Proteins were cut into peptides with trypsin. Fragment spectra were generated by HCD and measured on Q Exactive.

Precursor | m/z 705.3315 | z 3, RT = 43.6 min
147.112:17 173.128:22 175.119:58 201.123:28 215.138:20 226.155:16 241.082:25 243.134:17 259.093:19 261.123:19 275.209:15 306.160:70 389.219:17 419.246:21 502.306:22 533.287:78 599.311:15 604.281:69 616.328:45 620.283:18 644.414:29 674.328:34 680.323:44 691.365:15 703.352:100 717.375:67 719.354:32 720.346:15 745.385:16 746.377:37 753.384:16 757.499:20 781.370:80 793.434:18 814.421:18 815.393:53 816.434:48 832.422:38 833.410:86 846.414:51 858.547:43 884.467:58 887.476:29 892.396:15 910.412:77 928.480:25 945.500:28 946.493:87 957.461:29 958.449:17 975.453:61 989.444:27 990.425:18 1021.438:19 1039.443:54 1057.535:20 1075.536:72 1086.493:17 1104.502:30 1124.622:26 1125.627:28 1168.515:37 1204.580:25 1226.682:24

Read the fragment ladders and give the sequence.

The neutral mass of the precursor (m/z 705.3315, 3+) is 2112.973 Da.

y-ion series, C-terminus onward, starting at 19.018 (water plus a proton):
y1 175.119: +156.101 = R
y2 306.160: +131.041 = M
y3 419.246: +113.086 = L/I
y4 533.287: +114.041 = N
y5 680.323: +147.036 = M(+15.99)
y6 781.370: +101.047 = T
y7 910.412: +129.042 = E
y8 1039.443: +129.031 = E
From the last y ion up to MH+: 1074.54 = residues not identified by this step

For the b series, read from the N-terminus and start from a proton (1.007):
b2 226.155: +225.148 = a gap consistent with K + P
b3 389.219: +163.064 = Y
b4 502.306: +113.087 = L/I
b6 746.377: +244.071 = a gap consistent with D + E, or M(+15.99) + P
b7 833.410: +87.033 = S
b8 946.493: +113.083 = L/I
b9 1075.536: +129.043 = E
b10 1204.580: +129.044 = E

Together the steps give <225.148>YL<244.071>SLEEETM(ox)NLMR, with each open stretch written as its mass. Each L may be isoleucine.

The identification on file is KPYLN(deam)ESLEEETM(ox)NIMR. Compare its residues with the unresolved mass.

Gap 225.148 -> KP (225.148)
Gap 244.071 -> N(deam)E (244.070)
Total: 2112.971 Da calculated, 2112.973 Da from the precursor.

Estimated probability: 0.85
Peaks accounted for:
m/z 175.119: y1
m/z 306.160: y2
m/z 419.246: y3
m/z 533.287: y4
m/z 680.323: y5
m/z 781.370: y6
m/z 910.412: y7
m/z 1039.443: y8
m/z 1168.515: y9
m/z 226.155: b2
m/z 389.219: b3
m/z 502.306: b4
m/z 746.377: b6
m/z 833.410: b7
m/z 946.493: b8
m/z 1075.536: b9
m/z 1204.580: b10
m/z 616.328: y5-CH4SO
m/z 717.375: y6-CH4SO
m/z 846.414: y7-CH4SO
m/z 892.396: y7-H2O
m/z 975.453: y8-CH4SO
m/z 1021.438: y8-H2O
m/z 1104.502: y9-CH4SO
m/z 599.311: b5-H2O
m/z 815.393: b7-H2O
m/z 928.480: b8-H2O
m/z 1057.535: b9-H2O
m/z 173.128: internal-SL-CO
m/z 201.123: internal-SL
m/z 215.138: internal-LE-CO
m/z 241.082: internal-EE-H2O
m/z 243.134: internal-LE
m/z 259.093: internal-EE
m/z 261.123: internal-PY